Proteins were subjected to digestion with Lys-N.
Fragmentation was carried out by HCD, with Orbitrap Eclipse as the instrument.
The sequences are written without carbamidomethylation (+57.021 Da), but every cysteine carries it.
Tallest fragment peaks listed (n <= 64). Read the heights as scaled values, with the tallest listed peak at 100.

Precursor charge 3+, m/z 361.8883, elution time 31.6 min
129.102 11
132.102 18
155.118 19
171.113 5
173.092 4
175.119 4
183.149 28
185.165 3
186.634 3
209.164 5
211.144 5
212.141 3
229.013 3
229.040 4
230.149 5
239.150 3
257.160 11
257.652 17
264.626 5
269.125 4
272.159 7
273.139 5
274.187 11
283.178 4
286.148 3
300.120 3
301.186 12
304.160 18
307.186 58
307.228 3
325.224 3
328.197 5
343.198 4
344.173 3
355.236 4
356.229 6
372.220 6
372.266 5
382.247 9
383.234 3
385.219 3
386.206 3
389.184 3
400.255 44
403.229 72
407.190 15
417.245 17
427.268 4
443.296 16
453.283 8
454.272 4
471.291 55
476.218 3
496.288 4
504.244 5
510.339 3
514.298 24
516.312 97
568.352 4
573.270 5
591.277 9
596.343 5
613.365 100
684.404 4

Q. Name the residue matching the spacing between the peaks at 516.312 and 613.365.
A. The gap amounts to 97.053; the matching residue is proline (P) at residue mass 97.053.

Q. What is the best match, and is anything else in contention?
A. KTAVAPIERV
Match confidence: confident

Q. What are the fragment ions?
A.
m/z 613.365: y(5)
m/z 516.312: y(4)
m/z 403.229: y(3)
m/z 307.186: y(5)++
m/z 471.291: b(5)
m/z 400.255: b(4)
m/z 183.149: PI-CO internal
m/z 443.296: a(5)
m/z 301.186: b(3)
m/z 274.187: y(2)
m/z 257.160: y(2)-NH3
m/z 382.247: b(4)-H2O
m/z 453.283: b(5)-H2O
m/z 272.159: TAV internal
m/z 596.343: y(5)-NH3
m/z 211.144: PI internal
m/z 171.113: AV internal
m/z 230.149: b(2)
m/z 684.404: y(6)
m/z 496.288: PIER internal
m/z 173.092: TA internal
m/z 343.198: TAVA internal
m/z 283.178: b(3)-H2O
m/z 385.219: y(3)-H2O
m/z 212.141: b(2)-H2O
m/z 286.148: ER internal
m/z 386.206: y(3)-NH3

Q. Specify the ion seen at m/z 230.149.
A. The peak at m/z 230.149 is assigned to b(2), which represents the first 2 residues (KT), charge 1+.

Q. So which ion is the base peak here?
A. At m/z 613.365 the ion is y(5), which denotes the last 5 residues (PIERV), charge 1+.

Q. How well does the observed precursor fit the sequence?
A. Expected m/z 361.8889; deviation -1.6 ppm.

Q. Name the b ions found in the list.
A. b2, b3, b4 and b5.